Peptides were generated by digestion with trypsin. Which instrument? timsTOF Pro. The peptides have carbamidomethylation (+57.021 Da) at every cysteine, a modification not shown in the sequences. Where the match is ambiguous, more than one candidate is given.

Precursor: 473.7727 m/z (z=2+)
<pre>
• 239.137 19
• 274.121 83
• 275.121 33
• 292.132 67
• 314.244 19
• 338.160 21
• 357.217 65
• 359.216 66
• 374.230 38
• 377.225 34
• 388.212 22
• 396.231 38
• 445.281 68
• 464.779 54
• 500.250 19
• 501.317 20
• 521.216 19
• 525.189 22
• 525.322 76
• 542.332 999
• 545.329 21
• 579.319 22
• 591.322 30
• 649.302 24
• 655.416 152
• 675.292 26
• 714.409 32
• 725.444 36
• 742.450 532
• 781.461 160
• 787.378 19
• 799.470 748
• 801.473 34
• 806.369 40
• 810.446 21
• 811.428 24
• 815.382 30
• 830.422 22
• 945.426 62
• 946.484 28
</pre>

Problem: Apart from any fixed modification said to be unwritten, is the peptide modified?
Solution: No modifications to list.

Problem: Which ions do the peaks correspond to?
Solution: 445.281 is y4, 542.332 is y5, 655.416 is y6, 742.450 is y7, 799.470 is y8, 292.132 is b3, 357.217 is y3-17, 781.461 is y8-18, 274.121 is b3-18

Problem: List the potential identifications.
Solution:
1) FGSLPAQVK - 99%

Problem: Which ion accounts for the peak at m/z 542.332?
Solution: It is y5 at m/z 542.332: the last 5 residues (PAQVK), charge 1+.

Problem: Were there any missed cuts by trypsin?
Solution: No missed sites.

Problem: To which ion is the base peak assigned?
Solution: The peak at m/z 542.332 belongs to y5, i.e. the last 5 residues (PAQVK), charge 1+.